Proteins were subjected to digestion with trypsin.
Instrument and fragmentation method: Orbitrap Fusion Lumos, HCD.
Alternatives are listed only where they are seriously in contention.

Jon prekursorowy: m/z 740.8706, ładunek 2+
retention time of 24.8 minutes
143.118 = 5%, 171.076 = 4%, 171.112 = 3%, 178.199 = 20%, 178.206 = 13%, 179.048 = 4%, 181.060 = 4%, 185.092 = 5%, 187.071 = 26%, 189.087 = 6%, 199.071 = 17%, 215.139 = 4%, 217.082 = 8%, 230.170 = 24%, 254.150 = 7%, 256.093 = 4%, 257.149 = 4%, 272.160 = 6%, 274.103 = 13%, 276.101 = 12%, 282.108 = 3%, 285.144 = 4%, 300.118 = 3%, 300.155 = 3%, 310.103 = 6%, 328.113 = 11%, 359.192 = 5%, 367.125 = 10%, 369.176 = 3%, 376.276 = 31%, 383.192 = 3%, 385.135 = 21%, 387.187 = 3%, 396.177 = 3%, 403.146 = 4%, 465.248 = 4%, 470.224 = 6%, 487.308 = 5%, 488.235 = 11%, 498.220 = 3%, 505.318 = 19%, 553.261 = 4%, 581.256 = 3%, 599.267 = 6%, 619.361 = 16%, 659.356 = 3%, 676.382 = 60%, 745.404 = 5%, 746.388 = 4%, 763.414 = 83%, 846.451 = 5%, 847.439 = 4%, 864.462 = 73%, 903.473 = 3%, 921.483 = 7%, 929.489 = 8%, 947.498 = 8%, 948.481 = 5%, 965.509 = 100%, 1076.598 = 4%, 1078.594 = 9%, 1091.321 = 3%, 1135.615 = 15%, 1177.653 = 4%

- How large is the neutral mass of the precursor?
  That works out to 1479.727 Da: (m/z − 1.00728) × 2.

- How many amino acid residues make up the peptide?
  Peptide length = 12 residues.

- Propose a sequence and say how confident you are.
  - ESEGLTTSGNEK[TMT6plex] [very strong]

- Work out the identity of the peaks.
  internal GL-CO: 143.118
internal GL: 171.112
internal EG: 187.071
a2: 189.087
b2-H2O: 199.071
internal LT: 215.139
b2: 217.082
intact tag: 230.170
internal GLT-H2O: 254.150
internal SEG-H2O: 256.093
internal GLT: 272.160
internal SEG: 274.103
internal EGL: 300.155
b3-H2O: 328.113
y1: 376.276
b4-H2O: 385.135
internal SEGL: 387.187
b4: 403.146
y2-H2O: 487.308
b5-H2O: 498.220
y2: 505.318
b6-H2O: 599.267
y3: 619.361
y4-NH3: 659.356
y4: 676.382
y5-H2O: 745.404
y5-NH3: 746.388
y5: 763.414
y6-H2O: 846.451
y6-NH3: 847.439
y6: 864.462
y7-H2O: 947.498
y7-NH3: 948.481
y7: 965.509
y8: 1078.594
y9: 1135.615

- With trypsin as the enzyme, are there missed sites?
  No.

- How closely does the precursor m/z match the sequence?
  The calculated m/z is 740.8701, so the error is +0.7 ppm.

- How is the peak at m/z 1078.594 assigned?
  The ion at m/z 1078.594 is y8, corresponding to the last 8 residues (LTTSGNEK), charge 1+.